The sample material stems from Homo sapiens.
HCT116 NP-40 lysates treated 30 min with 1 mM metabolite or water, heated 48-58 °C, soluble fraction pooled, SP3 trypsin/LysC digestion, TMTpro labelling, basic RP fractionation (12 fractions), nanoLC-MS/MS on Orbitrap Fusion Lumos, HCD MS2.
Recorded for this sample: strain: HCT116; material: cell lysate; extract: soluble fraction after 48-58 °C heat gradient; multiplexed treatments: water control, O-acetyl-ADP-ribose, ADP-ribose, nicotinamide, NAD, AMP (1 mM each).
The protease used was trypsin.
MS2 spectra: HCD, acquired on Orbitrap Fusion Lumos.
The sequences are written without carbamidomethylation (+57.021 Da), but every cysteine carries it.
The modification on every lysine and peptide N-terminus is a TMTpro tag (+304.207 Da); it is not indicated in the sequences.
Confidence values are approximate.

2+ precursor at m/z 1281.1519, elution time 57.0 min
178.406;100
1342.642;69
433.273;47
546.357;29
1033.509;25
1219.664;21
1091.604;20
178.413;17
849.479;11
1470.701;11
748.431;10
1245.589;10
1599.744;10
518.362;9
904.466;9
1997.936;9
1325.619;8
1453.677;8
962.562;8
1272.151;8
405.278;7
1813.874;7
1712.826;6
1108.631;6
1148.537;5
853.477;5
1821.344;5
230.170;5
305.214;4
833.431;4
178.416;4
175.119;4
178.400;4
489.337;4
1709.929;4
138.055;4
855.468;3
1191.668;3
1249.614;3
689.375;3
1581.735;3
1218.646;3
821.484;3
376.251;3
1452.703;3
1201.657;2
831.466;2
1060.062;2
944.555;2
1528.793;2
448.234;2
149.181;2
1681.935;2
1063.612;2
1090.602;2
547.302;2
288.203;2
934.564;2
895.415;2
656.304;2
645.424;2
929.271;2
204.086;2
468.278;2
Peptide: QIW(+15.99)TLEQPPDEAGSAAVCLR
How sure: 90%
Modified residues: oxidation on W3
Monoisotopic mass: 2560.2916 Da
Error: -0.9 ppm
Share of listed intensity explained: 67%
Species: Homo sapiens
Neutral mass: 2560.289 Da
What each peak is: y13 at 1342.642; b1 at 433.273; b2 at 546.357; y10 at 1033.509; b7 at 1219.664; b6 at 1091.604; b4 at 849.479; y14 at 1470.701; b3 at 748.431; y12 at 1245.589; y15 at 1599.744; a2 at 518.362; y9 at 904.466; y18-H2O at 1997.936; y13-NH3 at 1325.619; y14-NH3 at 1453.677; b5 at 962.562; precursor-H2O++ at 1272.151; a1 at 405.278; y17 at 1813.874; y16 at 1712.826; y11 at 1148.537; intact tag at 305.214; y8 at 833.431; y1 at 175.119; a7 at 1191.668; y6 at 689.375; y15-H2O at 1581.735; a4 at 821.484; b7-H2O at 1201.657; b4-H2O at 831.466; b5-H2O at 944.555; b10 at 1528.793; y3 at 448.234; a6 at 1063.612; y4 at 547.302; y2 at 288.203; a5 at 934.564